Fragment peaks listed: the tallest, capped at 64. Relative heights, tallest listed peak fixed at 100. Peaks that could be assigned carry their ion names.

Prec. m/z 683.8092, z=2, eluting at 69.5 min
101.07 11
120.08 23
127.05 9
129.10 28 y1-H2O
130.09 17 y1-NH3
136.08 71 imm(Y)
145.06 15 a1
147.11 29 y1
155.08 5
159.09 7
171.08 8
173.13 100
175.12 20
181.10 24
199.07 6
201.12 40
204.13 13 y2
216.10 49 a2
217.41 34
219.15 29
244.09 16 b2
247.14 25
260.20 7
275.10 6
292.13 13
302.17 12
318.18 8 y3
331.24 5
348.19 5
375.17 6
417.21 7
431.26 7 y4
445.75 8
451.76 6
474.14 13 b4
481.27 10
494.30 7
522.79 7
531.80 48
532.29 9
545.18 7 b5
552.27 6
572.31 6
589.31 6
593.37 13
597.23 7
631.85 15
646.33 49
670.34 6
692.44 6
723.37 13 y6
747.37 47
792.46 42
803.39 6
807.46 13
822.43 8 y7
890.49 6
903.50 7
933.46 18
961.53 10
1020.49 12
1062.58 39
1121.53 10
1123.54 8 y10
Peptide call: (cam)-DADDAVYELNGK (prob. 45%) or D(cam)ADDAVYELNGK (prob. 25%) or anything else (prob. 30%)
Observed mass: 1365.604 Da

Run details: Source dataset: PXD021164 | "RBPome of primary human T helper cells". Sample species: Homo sapiens. Experimental condition: material: CD4+ T helper cells (TH0 culture); treatment: UV crosslinking; extract: oligo-dT RNA interactome capture eluate, RNase treated. The proteins were cleaved with trypsin. Run on Q Exactive HF, fragmented with HCD.